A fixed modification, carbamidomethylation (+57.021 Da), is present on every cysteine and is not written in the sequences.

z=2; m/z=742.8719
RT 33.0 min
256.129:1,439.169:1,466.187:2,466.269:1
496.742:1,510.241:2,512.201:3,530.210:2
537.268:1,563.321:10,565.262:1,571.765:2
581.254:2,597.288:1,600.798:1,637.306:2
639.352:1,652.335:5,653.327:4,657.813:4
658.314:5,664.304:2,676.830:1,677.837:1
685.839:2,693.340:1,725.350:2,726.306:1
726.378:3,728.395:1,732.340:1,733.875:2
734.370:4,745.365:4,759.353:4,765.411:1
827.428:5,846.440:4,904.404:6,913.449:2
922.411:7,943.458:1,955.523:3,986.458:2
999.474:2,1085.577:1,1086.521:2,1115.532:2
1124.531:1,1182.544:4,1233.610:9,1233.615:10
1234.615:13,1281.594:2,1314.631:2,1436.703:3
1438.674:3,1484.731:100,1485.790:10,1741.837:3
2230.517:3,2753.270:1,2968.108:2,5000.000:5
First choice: GLDDEKTYPYVGK (0.50) or GIDDEKTYPYVGK (0.50)
The I/L forms fit the peaks equally well.
Peaks accounted for under the best match:
466.269	y4
563.321	y5
726.378	y6
827.428	y7
955.523	y8
1314.631	y11
657.813	y11 2+
530.210	b5
658.314	b6
759.353	b7
922.411	b8
510.241	b9 2+
1182.544	b10
1281.594	b11
512.201	b5-H2O
904.404	b8-H2O
733.875	precursor-H2O 2+
1484.731	precursor
734.370	precursor-H2O 2+ iso1

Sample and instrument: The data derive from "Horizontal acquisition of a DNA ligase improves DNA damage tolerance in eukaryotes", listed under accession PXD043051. The biological source of the sample is Adineta vaga. Recorded for this sample: material: whole animal soluble protein extract. Protease for the digest: trypsin. Data were collected on timsTOF Pro.